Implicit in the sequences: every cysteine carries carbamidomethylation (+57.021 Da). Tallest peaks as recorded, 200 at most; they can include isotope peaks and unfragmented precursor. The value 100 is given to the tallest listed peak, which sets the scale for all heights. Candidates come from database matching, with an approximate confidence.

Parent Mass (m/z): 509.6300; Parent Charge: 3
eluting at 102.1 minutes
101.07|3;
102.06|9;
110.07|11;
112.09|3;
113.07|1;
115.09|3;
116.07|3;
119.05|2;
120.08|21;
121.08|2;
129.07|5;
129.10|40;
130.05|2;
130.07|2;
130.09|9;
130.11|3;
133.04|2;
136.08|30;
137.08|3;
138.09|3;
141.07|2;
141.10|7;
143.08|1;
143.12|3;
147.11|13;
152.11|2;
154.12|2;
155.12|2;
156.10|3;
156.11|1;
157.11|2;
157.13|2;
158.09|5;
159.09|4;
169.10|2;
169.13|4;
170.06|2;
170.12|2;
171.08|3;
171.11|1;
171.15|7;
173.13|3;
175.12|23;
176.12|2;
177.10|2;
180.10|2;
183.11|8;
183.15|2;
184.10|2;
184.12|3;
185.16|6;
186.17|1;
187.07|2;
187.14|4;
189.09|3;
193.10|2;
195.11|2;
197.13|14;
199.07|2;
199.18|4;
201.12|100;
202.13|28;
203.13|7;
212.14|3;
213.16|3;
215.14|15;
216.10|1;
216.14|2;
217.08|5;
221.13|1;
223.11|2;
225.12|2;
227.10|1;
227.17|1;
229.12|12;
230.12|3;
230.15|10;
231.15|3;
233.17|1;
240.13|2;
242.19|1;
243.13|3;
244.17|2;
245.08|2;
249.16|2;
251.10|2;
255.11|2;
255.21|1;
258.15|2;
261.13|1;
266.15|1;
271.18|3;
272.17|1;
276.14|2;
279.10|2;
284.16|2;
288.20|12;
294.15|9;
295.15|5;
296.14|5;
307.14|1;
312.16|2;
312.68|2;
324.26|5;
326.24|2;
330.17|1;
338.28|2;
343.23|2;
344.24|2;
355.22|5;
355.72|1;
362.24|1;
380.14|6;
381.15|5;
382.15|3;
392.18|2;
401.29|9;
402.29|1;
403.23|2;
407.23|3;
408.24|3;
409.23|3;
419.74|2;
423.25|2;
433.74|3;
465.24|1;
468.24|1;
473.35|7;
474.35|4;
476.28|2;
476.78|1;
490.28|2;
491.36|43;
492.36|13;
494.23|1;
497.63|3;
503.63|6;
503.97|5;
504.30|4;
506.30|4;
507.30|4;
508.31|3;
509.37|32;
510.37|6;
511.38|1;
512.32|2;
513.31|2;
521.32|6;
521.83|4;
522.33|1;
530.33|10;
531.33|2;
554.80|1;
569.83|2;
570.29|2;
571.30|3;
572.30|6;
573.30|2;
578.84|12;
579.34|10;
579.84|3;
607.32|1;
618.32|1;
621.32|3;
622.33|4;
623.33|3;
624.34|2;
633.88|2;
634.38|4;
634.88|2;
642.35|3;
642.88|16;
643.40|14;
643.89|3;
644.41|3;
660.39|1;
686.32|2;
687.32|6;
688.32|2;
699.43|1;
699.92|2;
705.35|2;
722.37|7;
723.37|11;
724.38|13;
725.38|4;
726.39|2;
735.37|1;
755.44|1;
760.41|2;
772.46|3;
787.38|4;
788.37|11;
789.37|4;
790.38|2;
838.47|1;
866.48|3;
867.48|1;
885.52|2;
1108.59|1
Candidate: ELKDRLELELLR 90%
Chemical formula: C67H119N19O21
Backbone bonds with an ion: 10 of 11
Precursor neutral mass: 1525.868 Da
Order not fixed by the main ion series: E7-L8
Annotation: 175.12 -> y1 | 288.20 -> y2 | 401.29 -> y3 | 530.33 -> y4 | 772.46 -> y6 | 521.32 -> y8^2 | 578.84 -> y9^2 | 642.88 -> y10^2 | 699.43 -> y11^2 | 243.13 -> b2 | 642.35 -> b5 | 755.44 -> b6 | 157.11 -> y1-H2O | 158.09 -> y1-NH3 | 271.18 -> y2-NH3 | 512.32 -> y4-H2O | 569.83 -> y9-H2O^2 | 633.88 -> y10-H2O^2 | 634.38 -> y10-NH3^2 | 225.12 -> b2-H2O | 468.24 -> b4-H2O | 312.68 -> b5-H2O^2 | 866.48 -> b7-H2O | 433.74 -> b7-H2O^2 | 490.28 -> b8-H2O^2 | 1108.59 -> b9-H2O | 554.80 -> b9-H2O^2 | 102.06 -> a1 | 215.14 -> a2 | 343.23 -> a3 | 503.63 -> precursor-H2O^3 | 513.31 -> internal LKDR | 112.09 -> Imm-R-NH3 | 176.12 -> y1+i | 216.14 -> a2+i | 402.29 -> y3+i | 503.97 -> precursor-H2O^3+i | 504.30 -> precursor-H2O^3+2i | 521.83 -> y8^2+i | 522.33 -> y8^2+2i | 531.33 -> y4+i | 579.34 -> y9^2+i | 579.84 -> y9^2+2i | 634.88 -> y10-NH3^2+i | 867.48 -> b7-H2O+i

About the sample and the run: Sample source (organism): Homo sapiens. Sample conditions: material: peripheral blood mononuclear cells; treatment: inflammatory stimulation plus dexamethasone; extract: nuclear proteins; method: Q Exactive LC-MS/MS. Enzymatic digestion was performed using trypsin. Peptide fragmentation: HCD.